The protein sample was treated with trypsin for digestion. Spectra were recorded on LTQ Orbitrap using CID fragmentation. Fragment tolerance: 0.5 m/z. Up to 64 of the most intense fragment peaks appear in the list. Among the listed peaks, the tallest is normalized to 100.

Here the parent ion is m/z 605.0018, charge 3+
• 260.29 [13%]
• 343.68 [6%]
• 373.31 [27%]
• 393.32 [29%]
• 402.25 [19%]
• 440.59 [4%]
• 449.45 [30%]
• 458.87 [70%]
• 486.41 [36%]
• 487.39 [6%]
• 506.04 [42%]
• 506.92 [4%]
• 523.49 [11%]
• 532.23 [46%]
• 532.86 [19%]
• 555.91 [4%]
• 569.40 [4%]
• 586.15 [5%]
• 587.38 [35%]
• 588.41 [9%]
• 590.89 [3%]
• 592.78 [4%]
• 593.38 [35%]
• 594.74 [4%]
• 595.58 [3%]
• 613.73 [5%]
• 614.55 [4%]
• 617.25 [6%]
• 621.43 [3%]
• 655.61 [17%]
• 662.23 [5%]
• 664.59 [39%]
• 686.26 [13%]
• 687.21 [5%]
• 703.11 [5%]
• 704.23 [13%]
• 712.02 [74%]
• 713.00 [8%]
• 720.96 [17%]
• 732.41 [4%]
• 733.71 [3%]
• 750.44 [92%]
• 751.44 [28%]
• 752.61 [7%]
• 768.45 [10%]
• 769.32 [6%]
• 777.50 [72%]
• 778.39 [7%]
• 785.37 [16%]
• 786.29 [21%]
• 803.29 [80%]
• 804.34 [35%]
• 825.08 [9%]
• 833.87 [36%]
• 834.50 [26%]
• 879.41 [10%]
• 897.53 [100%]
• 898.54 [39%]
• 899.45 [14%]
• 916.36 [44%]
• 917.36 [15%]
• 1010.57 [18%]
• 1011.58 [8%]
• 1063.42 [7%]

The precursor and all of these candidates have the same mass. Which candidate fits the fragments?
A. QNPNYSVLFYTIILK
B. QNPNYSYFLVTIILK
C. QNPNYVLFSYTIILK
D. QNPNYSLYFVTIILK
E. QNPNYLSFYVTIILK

Answer A: QNPNYSVLFYTIILK. b and y ions that find a matching peak: 15 for A, 9 for B, 8 for C, 10 for D and 8 for E.

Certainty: very high
Explained peaks: 260.29 [y2 +LK], 373.31 [y3 +I], 486.41 [y4 +I], 587.38 [y5 +T], 750.44 [y6 +Y], 897.53 [y7 +F], 449.45 [y7++], 1010.57 [y8 +L], 506.04 [y8++], 617.25 [b5], 704.23 [b6 +S], 803.29 [b7 +V], 402.25 [b7++], 916.36 [b8 +L], 458.87 [b8++], 1063.42 [b9 +F], 532.23 [b9++], 613.73 [b10++ +Y], 664.59 [b11++ +T], 720.96 [b12++ +I], 777.50 [b13++ +I], 833.87 [b14++ +L], 569.40 [y5-H2O], 732.41 [y6-H2O], 686.26 [b6-H2O], 785.37 [b7-H2O], 393.32 [b7-H2O++], 523.49 [b9-H2O++], 712.02 [b12-H2O++], 768.45 [b13-H2O++], 825.08 [b14-H2O++], 786.29 [y13++ or b7-NH3], 487.39 [y4 M+1], 588.41 [y5 M+1], 751.44 [y6 M+1], 804.34 [b7 M+1], 898.54 [y7 M+1], 917.36 [b8 M+1], 1011.58 [y8 M+1]